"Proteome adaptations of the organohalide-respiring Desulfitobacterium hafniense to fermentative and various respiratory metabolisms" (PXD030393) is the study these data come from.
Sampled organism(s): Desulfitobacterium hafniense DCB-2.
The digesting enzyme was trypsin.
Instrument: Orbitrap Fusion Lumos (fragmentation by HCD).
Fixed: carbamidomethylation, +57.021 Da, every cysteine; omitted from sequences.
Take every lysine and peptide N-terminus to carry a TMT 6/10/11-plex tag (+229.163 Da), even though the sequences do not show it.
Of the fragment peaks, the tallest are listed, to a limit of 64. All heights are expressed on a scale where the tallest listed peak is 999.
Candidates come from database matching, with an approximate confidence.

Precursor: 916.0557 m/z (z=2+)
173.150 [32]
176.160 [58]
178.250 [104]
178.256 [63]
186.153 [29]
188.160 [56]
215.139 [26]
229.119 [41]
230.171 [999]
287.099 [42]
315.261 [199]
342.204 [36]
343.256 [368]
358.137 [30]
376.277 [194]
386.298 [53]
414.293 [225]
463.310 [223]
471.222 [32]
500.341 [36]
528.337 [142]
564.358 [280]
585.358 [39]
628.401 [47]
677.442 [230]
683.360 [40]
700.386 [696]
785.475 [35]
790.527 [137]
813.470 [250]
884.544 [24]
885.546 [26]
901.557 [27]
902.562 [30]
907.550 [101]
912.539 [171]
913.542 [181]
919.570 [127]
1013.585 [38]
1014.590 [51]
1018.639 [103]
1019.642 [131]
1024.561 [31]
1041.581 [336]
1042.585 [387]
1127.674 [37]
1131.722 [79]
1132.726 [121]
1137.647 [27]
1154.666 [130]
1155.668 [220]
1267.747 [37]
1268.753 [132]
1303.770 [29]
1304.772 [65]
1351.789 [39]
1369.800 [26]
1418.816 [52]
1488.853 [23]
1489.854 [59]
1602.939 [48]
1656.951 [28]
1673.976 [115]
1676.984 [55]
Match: LANGDIVEILTSK
Reliability: 99%
Calculated monoisotopic mass: 1830.0868 Da
Taxon: Desulfitobacterium hafniense
Precursor neutral mass: 1830.097 Da
Residues whose order the peaks leave open: none
What each peak is: 376.277 y1; 463.310 y2; 564.358 y3; 677.442 y4; 790.527 y5; 919.570 y6; 1018.639 y7; 1131.722 y8; 1303.770 y10; 1488.853 y12; 343.256 b1; 414.293 b2; 528.337 b3; 585.358 b4; 700.386 b5; 813.470 b6; 912.539 b7; 1041.581 b8; 1154.666 b9; 1267.747 b10; 901.557 y6-H2O; 683.360 b5-NH3; 1024.561 b8-NH3; 1137.647 b9-NH3; 315.261 a1; 386.298 a2; 500.341 a3; 785.475 a6; 884.544 a7; 1013.585 a8; 215.139 int LT; 229.119 int DI; 287.099 int NGD; 342.204 int IVE; 358.137 int ANGD; 230.171 cleaved tag; 885.546 a7 isotope; 902.562 y6-H2O isotope; 913.542 b7 isotope; 1019.642 y7 isotope; 1042.585 b8 isotope